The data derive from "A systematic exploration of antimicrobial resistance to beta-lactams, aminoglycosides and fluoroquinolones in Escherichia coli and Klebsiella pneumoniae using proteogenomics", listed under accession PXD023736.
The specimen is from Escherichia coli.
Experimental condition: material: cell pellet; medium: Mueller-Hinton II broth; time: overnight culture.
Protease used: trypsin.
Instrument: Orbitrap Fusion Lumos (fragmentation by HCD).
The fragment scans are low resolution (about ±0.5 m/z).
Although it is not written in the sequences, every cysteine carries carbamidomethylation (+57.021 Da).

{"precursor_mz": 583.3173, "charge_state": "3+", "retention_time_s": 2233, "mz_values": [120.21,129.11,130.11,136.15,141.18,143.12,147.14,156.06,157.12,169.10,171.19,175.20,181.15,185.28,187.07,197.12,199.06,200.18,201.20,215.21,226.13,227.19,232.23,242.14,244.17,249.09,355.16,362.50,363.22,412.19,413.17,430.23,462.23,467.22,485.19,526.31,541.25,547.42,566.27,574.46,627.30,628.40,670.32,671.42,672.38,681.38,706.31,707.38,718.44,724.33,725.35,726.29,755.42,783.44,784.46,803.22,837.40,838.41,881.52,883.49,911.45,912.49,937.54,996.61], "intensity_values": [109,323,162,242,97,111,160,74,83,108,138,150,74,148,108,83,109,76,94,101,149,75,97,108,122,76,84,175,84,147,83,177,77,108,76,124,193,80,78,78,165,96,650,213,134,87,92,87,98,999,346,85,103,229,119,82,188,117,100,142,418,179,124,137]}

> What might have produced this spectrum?
RLAAEELQLPTSTYR
ID confidence: high, 99%
Other possibilities: -

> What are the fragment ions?
175.20: y1
526.31: y4
627.30: y5
724.33: y6
837.40: y7
171.19: b3^2
412.19: b4
541.25: b5
670.32: b6
783.44: b7
911.45: b8
157.12: y1-18
129.11: a1
242.14: a2
706.31: y6-18 or b13^2
136.15: imm. Y
671.42: b6 isotope
725.35: y6 isotope
784.46: b7 isotope
838.41: y7 isotope
912.49: b8 isotope